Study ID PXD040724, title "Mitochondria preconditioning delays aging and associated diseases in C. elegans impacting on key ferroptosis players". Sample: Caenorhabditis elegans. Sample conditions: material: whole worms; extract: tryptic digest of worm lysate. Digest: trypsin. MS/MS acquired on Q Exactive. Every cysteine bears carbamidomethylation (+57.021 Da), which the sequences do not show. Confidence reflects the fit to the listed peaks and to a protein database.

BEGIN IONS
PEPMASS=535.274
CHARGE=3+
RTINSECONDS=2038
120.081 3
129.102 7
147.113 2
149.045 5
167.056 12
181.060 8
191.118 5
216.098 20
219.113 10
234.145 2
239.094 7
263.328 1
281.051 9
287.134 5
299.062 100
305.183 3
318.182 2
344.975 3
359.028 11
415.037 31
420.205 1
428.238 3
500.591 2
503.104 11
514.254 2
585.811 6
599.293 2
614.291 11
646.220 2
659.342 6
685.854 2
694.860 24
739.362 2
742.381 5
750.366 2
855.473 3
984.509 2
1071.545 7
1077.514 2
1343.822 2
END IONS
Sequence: SQAFVSELKGHDASK [0.99]
Molecular formula: C69H110N20O24
Calculated monoisotopic mass: 1602.8002 Da
Backbone bonds with an ion: 12 of 14
Protein's organism: Caenorhabditis elegans
Precursor neutral mass: 1602.800 Da
Order not fixed by the main ion series: S1-Q2, G10-H11
Identified fragments: 120.081 -> Imm-F, 129.102 -> y1-H2O, 147.113 -> y1, 216.098 -> b2, 234.145 -> y2, 287.134 -> b3, 305.183 -> y3, 318.182 -> int AFV, 420.205 -> y4, 428.238 -> y8²⁺, 585.811 -> y11²⁺, 614.291 -> y6, 659.342 -> y12²⁺, 685.854 -> y13-H2O²⁺, 694.860 -> y13²⁺, 742.381 -> y7, 750.366 -> y14-NH3²⁺, 855.473 -> y8, 984.509 -> y9, 1071.545 -> y10